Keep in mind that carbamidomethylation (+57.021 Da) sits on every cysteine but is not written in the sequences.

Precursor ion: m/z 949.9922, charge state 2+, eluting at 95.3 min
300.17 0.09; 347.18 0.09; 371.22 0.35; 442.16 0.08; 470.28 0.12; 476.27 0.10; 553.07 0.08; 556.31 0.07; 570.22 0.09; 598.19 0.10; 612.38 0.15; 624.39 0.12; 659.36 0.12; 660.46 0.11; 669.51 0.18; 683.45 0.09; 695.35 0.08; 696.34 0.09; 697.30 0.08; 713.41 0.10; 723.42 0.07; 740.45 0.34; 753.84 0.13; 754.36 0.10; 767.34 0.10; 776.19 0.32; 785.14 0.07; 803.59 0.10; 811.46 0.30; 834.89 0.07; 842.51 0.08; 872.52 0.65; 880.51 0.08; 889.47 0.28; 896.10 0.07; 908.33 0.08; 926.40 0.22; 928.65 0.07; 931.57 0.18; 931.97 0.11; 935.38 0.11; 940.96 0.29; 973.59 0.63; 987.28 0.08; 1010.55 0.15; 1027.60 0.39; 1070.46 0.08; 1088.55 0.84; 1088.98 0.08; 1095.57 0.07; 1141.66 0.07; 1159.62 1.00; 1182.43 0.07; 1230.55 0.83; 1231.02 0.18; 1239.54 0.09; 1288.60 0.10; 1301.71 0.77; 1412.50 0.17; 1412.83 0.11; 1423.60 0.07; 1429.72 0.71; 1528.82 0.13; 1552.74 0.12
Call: WLAVQAAADTPDALETVK
ID confidence: high, 99%
Not ruled out: -
Modifications: none
Monoisotopic mass: 1897.9785 Da
Error: -4.6 ppm
Explained intensity: 68%
Source protein: Aminopeptidase N (AB1Y20_008908, A0AB34K2L6)
Position in protein: 787-804
Measured neutral mass: 1897.970 Da
Residues whose order the peaks leave open: W1-L2, P11-D12, A13-L14, T16-K18
Interpreted peaks:
| m/z | ion |
|---|---|
| 1159.62 | y11 |
| 1088.55 | y10 |
| 1230.55 | y12 |
| 1301.71 | y13 |
| 1429.72 | y14 |
| 872.52 | y8 |
| 973.59 | y9 |
| 1027.60 | b10 |
| 371.22 | b3 |
| 740.45 | b7 |
| 811.46 | b8 |
| 940.96 | prec-18^2+ |
| 926.40 | b9 |
| 669.51 | b6 |
| 1010.55 | b10-17 |
| 1528.82 | y15 |
| 470.28 | b4 |
| 1552.74 | b15 |
| 660.46 | y6 |
| 476.27 | y4 |
| 1239.54 | b12 |
| 300.17 | b2 |
| 347.18 | y3 |
| 723.42 | b7-17 |
| 1423.60 | b14 |
| 1141.66 | y11-18 |

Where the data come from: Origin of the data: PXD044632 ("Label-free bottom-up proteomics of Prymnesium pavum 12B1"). Organism(s): Prymnesium parvum. Recorded for this sample: strain: 12B1; material: lyophilized cell pellet; extract: tryptic peptides (urea/SDS lysate). Proteins were digested with trypsin. The mass spectrometer used was Orbitrap Fusion, with CID as the fragmentation method. Fragment m/z values are accurate only to about 0.5.